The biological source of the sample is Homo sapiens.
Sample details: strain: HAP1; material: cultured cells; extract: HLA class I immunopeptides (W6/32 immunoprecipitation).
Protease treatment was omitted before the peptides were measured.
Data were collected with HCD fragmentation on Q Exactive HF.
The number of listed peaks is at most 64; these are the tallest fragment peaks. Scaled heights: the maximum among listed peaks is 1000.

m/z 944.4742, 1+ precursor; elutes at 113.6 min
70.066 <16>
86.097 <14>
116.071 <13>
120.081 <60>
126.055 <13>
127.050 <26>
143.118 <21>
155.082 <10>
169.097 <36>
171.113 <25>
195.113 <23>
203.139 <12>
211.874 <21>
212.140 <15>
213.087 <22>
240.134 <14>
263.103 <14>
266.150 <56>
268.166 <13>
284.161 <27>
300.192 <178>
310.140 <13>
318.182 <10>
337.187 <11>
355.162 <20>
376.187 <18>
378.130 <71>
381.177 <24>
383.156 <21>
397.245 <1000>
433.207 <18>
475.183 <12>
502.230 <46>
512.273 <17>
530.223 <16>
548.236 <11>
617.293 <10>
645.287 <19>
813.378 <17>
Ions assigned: 203.139 = y2 +AL; 300.192 = y3 +P; 397.245 = y4 +P; 512.273 = y5 +D; 171.113 = b2 +GI; 318.182 = b3 +F; 433.207 = b4 +D; 548.236 = b5 +D; 645.287 = b6 +P; 813.378 = b8 +PA; 530.223 = b5-H2O; 143.118 = a2; 617.293 = a6; 169.097 = internal PA; 195.113 = internal PP; 213.087 = internal DP; 263.103 = internal FD; 266.150 = internal PPA; 310.140 = internal DPP; 376.187 = internal IFD; 378.130 = internal FDD; 381.177 = internal DPPA; 475.183 = internal FDDP; 70.066 = immonium P; 86.097 = immonium L/I; 120.081 = immonium F
Sequence: GIFDDPPAL
ID confidence: confident
Mods: none | Elemental formula: C44H65N9O14 | Precursor mass error: +1.9 ppm | Matched intensity: 87% | Backbone bonds with an ion: 7 of 8 | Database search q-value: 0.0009 | Observed mass: 943.467 Da